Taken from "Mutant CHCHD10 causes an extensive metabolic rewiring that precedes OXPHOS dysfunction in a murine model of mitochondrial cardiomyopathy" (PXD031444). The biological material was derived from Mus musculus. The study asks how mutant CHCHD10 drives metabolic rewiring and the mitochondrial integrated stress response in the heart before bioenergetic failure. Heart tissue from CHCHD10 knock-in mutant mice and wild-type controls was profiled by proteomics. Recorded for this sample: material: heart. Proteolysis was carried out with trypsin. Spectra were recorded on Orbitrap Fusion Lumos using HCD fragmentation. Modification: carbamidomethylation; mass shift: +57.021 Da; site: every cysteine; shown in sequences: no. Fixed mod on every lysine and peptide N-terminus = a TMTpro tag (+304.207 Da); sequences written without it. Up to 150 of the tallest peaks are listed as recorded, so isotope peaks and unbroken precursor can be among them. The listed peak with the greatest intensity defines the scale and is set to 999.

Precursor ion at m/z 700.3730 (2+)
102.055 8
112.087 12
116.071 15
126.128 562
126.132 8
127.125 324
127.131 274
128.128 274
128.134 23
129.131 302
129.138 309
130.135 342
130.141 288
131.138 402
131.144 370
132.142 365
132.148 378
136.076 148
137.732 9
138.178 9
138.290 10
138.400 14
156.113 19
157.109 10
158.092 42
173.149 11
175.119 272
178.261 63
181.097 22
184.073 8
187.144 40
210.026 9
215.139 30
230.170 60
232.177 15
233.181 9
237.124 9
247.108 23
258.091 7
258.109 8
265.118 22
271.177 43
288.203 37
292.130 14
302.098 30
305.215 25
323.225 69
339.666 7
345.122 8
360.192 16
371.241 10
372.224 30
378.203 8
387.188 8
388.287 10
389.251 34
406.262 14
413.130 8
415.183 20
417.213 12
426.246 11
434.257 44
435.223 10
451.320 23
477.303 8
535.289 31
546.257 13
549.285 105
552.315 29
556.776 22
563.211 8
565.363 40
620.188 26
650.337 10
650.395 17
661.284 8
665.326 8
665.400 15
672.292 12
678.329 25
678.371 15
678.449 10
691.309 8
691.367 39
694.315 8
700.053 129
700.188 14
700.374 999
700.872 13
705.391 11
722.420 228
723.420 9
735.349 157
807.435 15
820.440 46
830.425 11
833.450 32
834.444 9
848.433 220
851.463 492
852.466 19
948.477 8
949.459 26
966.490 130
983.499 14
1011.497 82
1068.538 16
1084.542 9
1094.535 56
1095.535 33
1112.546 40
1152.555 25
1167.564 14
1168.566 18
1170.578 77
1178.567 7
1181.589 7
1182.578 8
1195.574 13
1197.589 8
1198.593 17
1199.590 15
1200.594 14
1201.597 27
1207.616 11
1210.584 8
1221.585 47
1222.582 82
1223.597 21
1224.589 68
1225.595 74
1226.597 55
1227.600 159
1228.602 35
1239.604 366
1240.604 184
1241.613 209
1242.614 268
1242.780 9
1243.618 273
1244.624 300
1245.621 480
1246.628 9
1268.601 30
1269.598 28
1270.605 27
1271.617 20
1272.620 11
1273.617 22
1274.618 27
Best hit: EDEGLYTIR [near certain, 99%]
PTMs: only the fixed ones; Theoretical neutral mass: 1398.7315 Da; Error: -0.1 ppm; Share of listed intensity explained: 67%; Cleavages seen: 8 of 8; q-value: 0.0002; Source protein: Myomesin-1 (Myom1, Q62234); Protein positions: 455-463; Protein's organism: Mus musculus; Measured neutral mass: 1398.731 Da; Stretches of unproven order: none
Matched peaks: 175.119 y_1, 288.203 y_2, 389.251 y_3, 552.315 y_4, 665.400 y_5, 722.420 y_6, 851.463 y_7, 966.490 y_8, 434.257 b_1, 549.285 b_2, 678.329 b_3, 735.349 b_4, 848.433 b_5, 1011.497 b_6, 1112.546 b_7, 157.109 y_1-H2O, 158.092 y_1-NH3, 271.177 y_2-NH3, 371.241 y_3-H2O, 372.224 y_3-NH3, 535.289 y_4-NH3, 705.391 y_6-NH3, 833.450 y_7-H2O, 948.477 y_8-H2O, 949.459 y_8-NH3, 830.425 b_5-H2O, 1094.535 b_7-H2O, 1207.616 b_8-H2O, 406.262 a_1, 650.337 a_3, 820.440 a_5, 983.499 a_6, 691.367 prec-H2O++, 700.374 prec++, 187.144 int TI-CO, 215.139 int TI, 237.124 int YT-CO, 247.108 int YT-H2O, 265.118 int YT, 302.098 int DEG, 360.192 int LYT-H2O, 378.203 int LYT, 415.183 int DEGL, 435.223 int GLYT, 102.055 E immonium, 112.087 R-NH3 immonium, 136.076 Y immonium, 305.215 intact tag, 126.128 reporter, 126.132 reporter, 127.125 reporter, 127.131 reporter, 128.128 reporter, 128.134 reporter, 129.131 reporter, 129.138 reporter, 130.135 reporter, 130.141 reporter, 131.138 reporter, 131.144 reporter, 132.142 reporter, 132.148 reporter, 700.872 prec++ isotope, 723.420 y_6 isotope, 852.466 y_7 isotope, 1095.535 b_7-H2O isotope